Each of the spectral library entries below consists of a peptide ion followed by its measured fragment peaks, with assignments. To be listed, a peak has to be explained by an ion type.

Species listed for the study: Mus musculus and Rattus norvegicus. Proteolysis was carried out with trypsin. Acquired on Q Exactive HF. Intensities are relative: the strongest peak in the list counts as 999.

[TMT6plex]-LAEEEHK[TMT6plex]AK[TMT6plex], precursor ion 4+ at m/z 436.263
110.071	473	Imm-H
230.169	999	cleaved tag
314.546	113	y4^3
315.257	110	a1
343.252	250	b1
357.560	21	y5^3
376.273	228	y1
386.294	41	a2
402.786	358	y3^2
414.288	214	b2
431.760	132	parent-H2O^4
432.012	75	parent-H2O^4 iso1
432.581	39	b7^3
447.310	384	y2
469.742	51	b6^2
471.316	182	y4^2
515.336	78	a3
535.839	36	y5^2
536.341	37	y5^2 iso1
543.331	290	b3
644.379	69	a4
672.372	272	b4
700.400	39	y8^2
773.421	20	a5
801.412	196	b5
Assignment confidence: near certain, 99%

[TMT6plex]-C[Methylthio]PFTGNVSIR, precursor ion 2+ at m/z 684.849
120.080	151	Imm-F
158.091	100	y1-NH3
169.096	20	int. VS-H2O
172.070	81	int. GN
173.127	103	int. SI-CO
175.118	265	y1
187.106	20	int. VS
201.122	40	int. SI
217.132	249	int. PF-CO
230.169	999	cleaved tag
245.126	122	int. PF
249.122	40	int. FT
271.175	26	y2-NH3
273.117	39	int. TGN
288.201	22	y2
306.142	22	int. FTG
328.163	27	int. PFT-H2O
346.174	34	int. PFT
351.170	351	a1
358.206	28	y3-NH3
379.165	567	b1
595.289	37	a3
623.284	76	b3
645.363	110	y6
675.843	41	parent-H2O^2
676.339	89	parent-NH3^2
724.331	45	b4
746.412	42	y7
781.351	28	b5
867.398	32	a6
895.397	172	b6
966.470	39	a7
990.531	556	y9
994.460	85	b7
1081.492	38	b8
1082.494	41	b8 iso1
1176.556	31	b9-H2O
Assignment confidence: near certain, 99%

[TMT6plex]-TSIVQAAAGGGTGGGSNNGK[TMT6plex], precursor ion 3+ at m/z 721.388
230.169	999	cleaved tag
376.273	176	y1
418.247	520	b2
433.293	317	y2
503.336	179	a3
531.330	784	b3
547.342	318	y3
630.398	615	b4
715.716	120	parent-NH3^3
748.407	137	y5
758.459	412	b5
829.493	321	b6
900.536	343	b7
919.478	323	y8
971.567	156	b8
Assignment confidence: near certain, 99%

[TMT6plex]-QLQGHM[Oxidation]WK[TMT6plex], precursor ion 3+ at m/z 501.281
110.071	933	Imm-H
159.090	34	Imm-W
167.092	127	int. GH-CO
195.086	37	int. GH
230.169	999	cleaved tag
330.231	234	a1
358.227	499	b1
376.273	460	y1
397.227	288	b5^2
443.316	30	a2
471.310	207	b2
479.947	639	parent-CH4SO^3
562.352	390	y2
599.369	307	b3
645.387	358	y3-CH4SO
656.389	430	b4
709.386	86	y3
765.450	38	a5
793.444	38	b5
Assignment confidence: near certain, 99%